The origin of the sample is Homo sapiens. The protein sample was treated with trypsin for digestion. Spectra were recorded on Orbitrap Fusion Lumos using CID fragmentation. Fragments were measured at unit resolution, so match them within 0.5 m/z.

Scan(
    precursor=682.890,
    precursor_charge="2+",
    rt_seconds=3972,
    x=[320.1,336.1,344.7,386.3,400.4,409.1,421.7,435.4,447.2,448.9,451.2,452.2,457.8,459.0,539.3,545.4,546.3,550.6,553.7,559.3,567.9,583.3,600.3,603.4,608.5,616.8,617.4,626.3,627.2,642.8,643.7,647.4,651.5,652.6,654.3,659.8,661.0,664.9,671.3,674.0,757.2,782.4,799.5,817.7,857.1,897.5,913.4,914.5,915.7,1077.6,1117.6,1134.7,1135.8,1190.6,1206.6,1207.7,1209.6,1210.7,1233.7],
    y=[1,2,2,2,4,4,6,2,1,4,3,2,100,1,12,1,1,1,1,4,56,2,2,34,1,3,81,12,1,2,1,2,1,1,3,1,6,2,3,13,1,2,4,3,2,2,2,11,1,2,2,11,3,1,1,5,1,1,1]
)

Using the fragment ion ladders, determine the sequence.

The precursor sits at m/z 682.890 with charge 2+, so the neutral mass is 1363.765 Da.

b series, N-terminal residue first, counted from a proton (1.007):
b1 386.3: +385.3 = R with the terminal +229.16
b3 600.3: +214.0 = a gap, perhaps D + V, or L/I + T
b4 671.3: +71.0 = A
b5 799.5: +128.2 = Q
b6 914.5: +115.0 = D
b7 1077.6: +163.1 = Y
b8 1134.7: +57.1 = G
Last b ion to whole peptide (MH+, less water): 212.1 = a gap, perhaps D + P, or L/I + V

So far the sequence reads (+229.16)-R[214.0 Da]AQDYG[212.1 Da], with masses in place of the unread parts.

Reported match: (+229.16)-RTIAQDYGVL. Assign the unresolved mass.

TI weighs 214.132, for the gap of 214.0.
VL weighs 212.152, for the gap of 212.1.
Calculated mass 1363.766 Da; observed 1363.765 Da.

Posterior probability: 0.99
Marked peaks: {"386.3": "b1+", "400.4": "b5++", "451.2": "y4+", "457.8": "b6++", "539.3": "b7++", "567.9": "b8++", "600.3": "b3+", "617.4": "b9++", "654.3": "b4-NH3+", "671.3": "b4+", "674.0": "precursor-H2O++", "799.5": "b5+", "897.5": "b6-NH3+", "914.5": "b6+", "915.7": "b6+ isotope", "1077.6": "b7+", "1134.7": "b8+", "1135.8": "b8+ isotope"}